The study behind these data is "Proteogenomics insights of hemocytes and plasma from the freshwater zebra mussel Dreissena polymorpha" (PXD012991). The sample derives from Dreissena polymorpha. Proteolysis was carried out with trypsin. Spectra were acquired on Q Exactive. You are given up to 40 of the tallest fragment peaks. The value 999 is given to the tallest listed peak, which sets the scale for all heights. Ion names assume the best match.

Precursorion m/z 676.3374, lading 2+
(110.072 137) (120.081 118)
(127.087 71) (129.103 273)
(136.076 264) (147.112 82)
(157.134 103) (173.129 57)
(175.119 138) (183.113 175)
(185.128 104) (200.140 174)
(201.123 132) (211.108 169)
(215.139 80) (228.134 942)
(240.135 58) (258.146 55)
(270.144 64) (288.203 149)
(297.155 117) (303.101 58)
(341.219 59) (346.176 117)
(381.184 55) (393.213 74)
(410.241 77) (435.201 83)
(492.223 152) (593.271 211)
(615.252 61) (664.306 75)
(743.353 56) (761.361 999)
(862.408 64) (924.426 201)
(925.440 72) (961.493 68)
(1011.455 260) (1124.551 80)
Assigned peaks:
mz,ion
147.112,y1
435.201,y3
492.223,y4
593.271,y5
664.306,y6
761.361,y7
381.184,y7^2+
924.426,y8
1011.455,y9
1124.551,y10
228.134,b2
341.219,b3
129.103,y1-H2O
258.146,y2-NH3
743.353,y7-H2O
211.108,b2-NH3
410.241,b4-H2O
200.140,a2
173.129,IS-CO internal
183.113,IS-H2O internal
201.123,IS internal
270.144,PAT internal
615.252,PATGC[Carbamidomethyl]Q internal
136.076,Y immonium
Rank 1: LNISYPATGC[Carbamidomethyl]QK [0.99]
Mods: carbamidomethylation on C10
Chemical formula: C58H94N16O19S
Calculated mass: 1350.6602 Da
Precursor error: +0.0 ppm
Organism: Dreissena polymorpha